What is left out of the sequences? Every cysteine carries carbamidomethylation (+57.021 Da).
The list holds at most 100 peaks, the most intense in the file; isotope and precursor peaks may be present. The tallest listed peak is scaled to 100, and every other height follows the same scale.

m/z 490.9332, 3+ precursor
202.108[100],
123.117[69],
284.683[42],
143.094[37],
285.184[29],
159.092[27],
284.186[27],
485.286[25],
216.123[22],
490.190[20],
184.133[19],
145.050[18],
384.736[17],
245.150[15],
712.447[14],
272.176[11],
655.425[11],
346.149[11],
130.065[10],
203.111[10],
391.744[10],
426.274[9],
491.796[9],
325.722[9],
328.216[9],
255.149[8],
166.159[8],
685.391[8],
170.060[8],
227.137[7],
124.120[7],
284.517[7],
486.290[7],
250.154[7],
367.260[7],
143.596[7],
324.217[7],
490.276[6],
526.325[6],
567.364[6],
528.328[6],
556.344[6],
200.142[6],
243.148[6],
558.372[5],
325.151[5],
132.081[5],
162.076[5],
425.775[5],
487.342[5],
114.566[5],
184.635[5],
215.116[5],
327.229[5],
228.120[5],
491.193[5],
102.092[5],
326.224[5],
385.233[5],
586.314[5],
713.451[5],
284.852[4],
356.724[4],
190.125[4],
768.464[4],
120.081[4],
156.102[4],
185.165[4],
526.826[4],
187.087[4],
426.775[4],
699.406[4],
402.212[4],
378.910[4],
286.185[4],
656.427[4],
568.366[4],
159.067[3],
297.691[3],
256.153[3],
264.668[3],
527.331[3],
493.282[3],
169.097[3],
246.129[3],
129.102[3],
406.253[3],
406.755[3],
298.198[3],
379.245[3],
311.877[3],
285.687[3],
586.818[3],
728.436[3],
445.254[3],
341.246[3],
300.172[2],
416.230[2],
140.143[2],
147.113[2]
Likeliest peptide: WLADSWGPAALRK
Probability: 90%
Mass error: -0.1 ppm
Explained intensity: 12%
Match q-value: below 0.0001
Source protein: Uncharacterized protein (Esi_0032_0001, D7FWZ9)
Residues: 127-139
Residues the ladder does not order: W1-L2, A3-D4, S5-W6, A9-R12
Ion assignments:
* 147.113 = y1
* 558.372 = y5
* 655.425 = y6
* 328.216 = y6 2+
* 712.447 = y7
* 356.724 = y7 2+
* 493.282 = y9 2+
* 586.314 = y11 2+
* 300.172 = b2
* 129.102 = y1-H2O
* 200.142 = y3-NH3 2+
* 272.176 = a2
* 159.092 = imm W
* 586.818 = y11 2+ isotope
* 656.427 = y6 isotope
* 713.451 = y7 isotope

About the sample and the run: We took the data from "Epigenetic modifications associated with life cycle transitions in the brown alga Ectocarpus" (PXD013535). Sample from Ectocarpus siliculosus. Sample conditions: strain: Ec32; material: histones from isolated nuclei; extract: acid-extracted histones, SDS-PAGE gel band, protease digest. The proteins were cleaved with trypsin. Fragmentation by HCD; spectra measured on Q Exactive HF-X.